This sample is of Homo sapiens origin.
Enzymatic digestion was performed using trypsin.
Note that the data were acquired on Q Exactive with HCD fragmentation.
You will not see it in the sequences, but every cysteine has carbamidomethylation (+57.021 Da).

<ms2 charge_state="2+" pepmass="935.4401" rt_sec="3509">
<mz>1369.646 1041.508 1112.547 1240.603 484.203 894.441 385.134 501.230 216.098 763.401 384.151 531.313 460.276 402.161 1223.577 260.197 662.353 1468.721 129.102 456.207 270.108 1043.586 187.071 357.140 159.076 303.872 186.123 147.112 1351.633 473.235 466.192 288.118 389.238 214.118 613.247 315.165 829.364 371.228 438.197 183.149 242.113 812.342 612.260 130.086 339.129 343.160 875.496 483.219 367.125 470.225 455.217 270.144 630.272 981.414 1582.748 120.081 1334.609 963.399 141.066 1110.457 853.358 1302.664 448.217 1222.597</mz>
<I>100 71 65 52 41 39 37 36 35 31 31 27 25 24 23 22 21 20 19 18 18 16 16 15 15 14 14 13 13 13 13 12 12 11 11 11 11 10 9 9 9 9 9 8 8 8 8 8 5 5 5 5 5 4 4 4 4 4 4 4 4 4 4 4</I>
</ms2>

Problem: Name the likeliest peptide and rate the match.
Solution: N(deam)ATNVEQAFMTMAAEIK 95%

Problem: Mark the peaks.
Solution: 1369.65 = y12, 1041.51 = y9, 1112.55 = y10, 1240.60 = y11, 484.20 = b5-NH3, 894.44 = y8, 385.13 = b4-NH3, 501.23 = b5, 216.10 = internal TN, 763.40 = y7, 384.15 = b4-H2O, 531.31 = y5, 460.28 = y4, 402.16 = b4, 1223.58 = y11-NH3, 260.20 = y2, 662.35 = y6, 1468.72 = y13, 129.10 = y1-H2O, 270.11 = b3-H2O, 187.07 = b2, 159.08 = a2, 186.12 = internal NV-CO, 147.11 = y1, 1351.63 = y12-H2O, 473.24 = a5, 288.12 = b3, 389.24 = y3, 214.12 = internal NV, 613.25 = b6-NH3, 315.17 = internal TNV, 829.36 = b8, 371.23 = y3-H2O, 812.34 = b8-NH3, 612.26 = b6-H2O, 130.09 = y1-NH3, 343.16 = internal NVE, 483.22 = b5-H2O, 630.27 = b6, 1582.75 = y14, 120.08 = immonium F, 1222.60 = y11-H2O

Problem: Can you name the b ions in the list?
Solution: b2, b3, b4, b5, b6 and b8.